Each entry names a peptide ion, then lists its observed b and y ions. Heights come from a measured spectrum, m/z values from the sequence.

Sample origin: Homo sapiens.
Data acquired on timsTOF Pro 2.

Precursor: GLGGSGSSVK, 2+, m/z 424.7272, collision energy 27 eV
420.245	2	y4
429.209	5	b6
477.267	9	y5
564.299	6	y6
621.320	7	y7
678.342	100	y8

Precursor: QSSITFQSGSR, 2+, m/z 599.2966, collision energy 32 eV
216.098	22	b2
303.130	17	b3
319.172	22	y3
406.204	32	y4
416.214	12	b4
517.262	15	b5
534.263	54	y5
664.330	16	b6
681.331	100	y6
782.379	74	y7
879.421	17	b8
895.463	41	y8
982.495	26	y9
1069.527	3	y10

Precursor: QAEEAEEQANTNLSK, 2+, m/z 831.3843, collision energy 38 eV
329.146	100	b3
347.229	34	y3
458.188	34	b4
461.272	53	y4
529.225	47	b5
562.320	57	y5
658.268	89	b6
676.362	66	y6
747.400	95	y7
787.310	37	b7
875.458	55	y8
915.369	69	b8
986.406	45	b9
1004.501	46	y9
1100.449	16	b10
1133.543	92	y10
1204.580	61	y11
1315.540	15	b12
1333.623	45	y12
1428.624	32	b13
1462.666	28	y13
1533.703	17	y14

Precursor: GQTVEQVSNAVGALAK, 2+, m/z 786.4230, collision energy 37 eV
287.135	27	b3
331.234	18	y3
386.203	16	b4
459.293	57	y5
515.246	42	b5
558.361	15	y6
629.398	40	y7
643.305	51	b6
742.373	67	b7
743.441	5	y8
829.405	5	b8
830.473	100	y9
929.541	64	y10
1014.485	16	b10
1057.600	25	y11
1113.553	42	b11
1186.643	61	y12
1241.612	18	b13
1285.711	26	y13
1386.759	12	y14

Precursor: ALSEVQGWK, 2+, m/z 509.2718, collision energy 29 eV
333.192	36	y2
390.214	28	y3
500.271	32	b5
518.272	21	y4
617.341	33	y5
628.330	19	b6
685.352	38	b7
746.383	43	y6
833.415	100	y7
946.499	19	y8

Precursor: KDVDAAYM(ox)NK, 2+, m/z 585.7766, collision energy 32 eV
244.129	83	b2
343.198	28	b3
408.191	42	y3
458.225	60	b4
529.262	63	b5
571.254	65	y4
600.299	23	b6
642.292	49	y5
713.329	46	y6
763.362	40	b7
828.356	38	y7
910.398	17	b8
927.424	61	y8
1024.440	47	b9
1042.451	100	y9

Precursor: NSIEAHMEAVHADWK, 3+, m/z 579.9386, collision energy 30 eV
315.166	18	b3
333.192	57	y2
444.209	24	b4
448.219	25	y3
519.256	26	y4
543.755	36	y9 2+
610.280	38	b11 2+
612.285	7	y10 2+
647.803	46	y11 2+
652.305	17	b6
656.315	12	y5
703.312	42	b13 2+
712.325	100	y12 2+
755.383	15	y6
768.867	75	y13 2+
783.345	22	b7
812.383	19	y14 2+
826.421	3	y7
912.388	21	b8
955.463	19	y8
983.425	22	b9
1082.494	8	b10
1086.504	17	y9
1223.563	20	y10

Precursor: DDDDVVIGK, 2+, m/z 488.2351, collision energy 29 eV
231.061	25	b2
317.218	64	y3
346.088	18	b3
416.287	100	y4
461.115	39	b4
515.355	61	y5
560.183	14	b5
630.382	40	y6
659.252	28	b6
745.409	63	y7
772.336	12	b7
860.436	35	y8

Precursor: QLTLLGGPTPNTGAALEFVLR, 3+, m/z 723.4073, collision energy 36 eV
387.271	20	y3
456.282	21	b4
534.340	56	y4
569.366	19	b5
644.356	32	y12 2+
663.382	59	y5
683.409	36	b7
776.466	43	y6
847.504	54	y7
881.509	9	b9
913.512	41	y18 2+
918.541	36	y8
975.562	39	y9
978.562	61	b10
1076.610	16	y10
1092.605	100	b11
1190.653	59	y11

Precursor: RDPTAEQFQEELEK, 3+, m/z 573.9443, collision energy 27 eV
272.135	23	b2
335.661	32	b6 2+
369.188	22	b3
389.239	25	y3
399.691	56	b7 2+
461.729	25	y7 2+
470.236	35	b4
473.225	24	b8 2+
518.282	26	y4
525.759	29	y8 2+
537.254	52	b9 2+
541.273	89	b5
590.280	29	y9 2+
647.325	49	y5
666.297	34	b11 2+
670.315	100	b6
775.383	62	y6
798.374	38	b7
922.452	54	y7
945.442	31	b8
1050.510	24	y8
1179.553	23	y9

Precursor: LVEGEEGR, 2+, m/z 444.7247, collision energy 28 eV
232.140	10	y2
361.183	11	y3
490.226	9	y4
547.247	25	y5
676.290	100	y6
775.358	19	y7

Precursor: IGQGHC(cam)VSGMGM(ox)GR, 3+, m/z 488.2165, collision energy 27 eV
232.140	67	y2
327.145	61	b6 2+
379.176	94	y3
405.683	80	y8 2+
436.197	67	y4
493.252	44	b5
554.228	75	y10 2+
567.238	86	y5
582.739	48	y11 2+
624.259	85	y6
646.768	89	y12 2+
653.282	56	b6
675.279	100	y13 2+
711.291	84	y7
752.351	26	b7
810.360	44	y8
896.404	61	b9
970.390	85	y9